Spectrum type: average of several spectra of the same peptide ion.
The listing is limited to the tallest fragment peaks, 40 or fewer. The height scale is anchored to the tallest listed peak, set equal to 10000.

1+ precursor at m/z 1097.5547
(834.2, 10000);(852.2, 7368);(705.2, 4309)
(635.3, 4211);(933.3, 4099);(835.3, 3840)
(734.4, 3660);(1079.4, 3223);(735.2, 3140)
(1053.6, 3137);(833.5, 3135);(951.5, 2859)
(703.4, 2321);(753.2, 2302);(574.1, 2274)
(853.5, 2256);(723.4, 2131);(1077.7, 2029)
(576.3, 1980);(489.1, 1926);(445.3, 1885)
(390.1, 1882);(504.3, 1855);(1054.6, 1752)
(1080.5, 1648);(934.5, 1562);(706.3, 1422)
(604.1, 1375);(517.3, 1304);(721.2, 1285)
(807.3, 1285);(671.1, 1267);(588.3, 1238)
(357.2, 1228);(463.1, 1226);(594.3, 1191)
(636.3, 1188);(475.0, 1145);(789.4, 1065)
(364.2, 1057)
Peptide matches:
* TYVVMEEVK: high, 99%
PTMs: none
Calculated mass: 1096.5474 Da
Intensity explained: 27%
Backbone bonds with an ion: 6 of 8
Order not fixed by the main ion series: T1-Y2, E7-V8
Fragment assignments: 635.3 y5, 734.4 y6, 833.5 y7, 951.5 b8, 723.4 b6, 576.3 b5-H2O, 445.3 b4-H2O, 504.3 y4, 357.2 y3-H2O, 594.3 b5, 636.3 y5 13C, 364.2 b3

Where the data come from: Biological source: Escherichia coli. The experiment used CID for fragmentation. Fragments were measured at unit resolution, so match them within 0.5 m/z.